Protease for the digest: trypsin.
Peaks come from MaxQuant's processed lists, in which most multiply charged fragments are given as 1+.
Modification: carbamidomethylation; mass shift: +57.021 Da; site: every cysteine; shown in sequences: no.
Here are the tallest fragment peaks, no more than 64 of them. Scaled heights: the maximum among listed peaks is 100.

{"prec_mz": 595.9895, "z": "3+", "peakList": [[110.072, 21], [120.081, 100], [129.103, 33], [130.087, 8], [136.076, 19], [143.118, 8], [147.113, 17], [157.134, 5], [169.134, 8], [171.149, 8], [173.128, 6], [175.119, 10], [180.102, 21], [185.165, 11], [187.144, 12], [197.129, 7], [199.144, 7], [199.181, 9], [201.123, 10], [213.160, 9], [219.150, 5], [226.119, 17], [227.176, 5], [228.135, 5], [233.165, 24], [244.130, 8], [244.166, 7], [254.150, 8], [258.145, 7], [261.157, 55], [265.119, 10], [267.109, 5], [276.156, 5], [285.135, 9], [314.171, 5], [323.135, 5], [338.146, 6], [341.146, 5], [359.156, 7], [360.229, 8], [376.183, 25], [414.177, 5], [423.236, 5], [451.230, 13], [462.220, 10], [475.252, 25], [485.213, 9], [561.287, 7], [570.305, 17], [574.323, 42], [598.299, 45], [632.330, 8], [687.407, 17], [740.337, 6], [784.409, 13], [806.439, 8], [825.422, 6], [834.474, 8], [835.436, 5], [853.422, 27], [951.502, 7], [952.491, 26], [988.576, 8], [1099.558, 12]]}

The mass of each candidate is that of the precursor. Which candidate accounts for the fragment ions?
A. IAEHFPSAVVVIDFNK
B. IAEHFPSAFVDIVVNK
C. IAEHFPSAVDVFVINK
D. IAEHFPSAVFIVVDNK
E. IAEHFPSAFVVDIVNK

D, that is, IAEHFPSAVFIVVDNK. b and y ions matched to peaks: 9 for A, 10 for B, 10 for C, 14 for D and 10 for E.

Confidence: 0.99
Fragment annotation:
110.072	imm(H)
120.081	imm(F)
129.103	y1-H2O
130.087	y1-NH3
147.113	y1
157.134	a2
171.149	int. VV-CO
185.165	int. IV-CO
199.144	int. VV
213.160	int. IV
226.119	b4²⁺
244.130	y2-NH3
258.145	int. SAV
261.157	y2
267.109	int. EH
285.135	int. HF
314.171	b3
338.146	int. AEH
359.156	y3-NH3
360.229	int. VFI
376.183	y3
414.177	int. EHF
423.236	a4
451.230	b4
475.252	y4
485.213	int. AEHF
570.305	a5
574.323	y5
598.299	b5
687.407	y6
825.422	a8
834.474	y7
853.422	b8
952.491	b9
1099.558	b10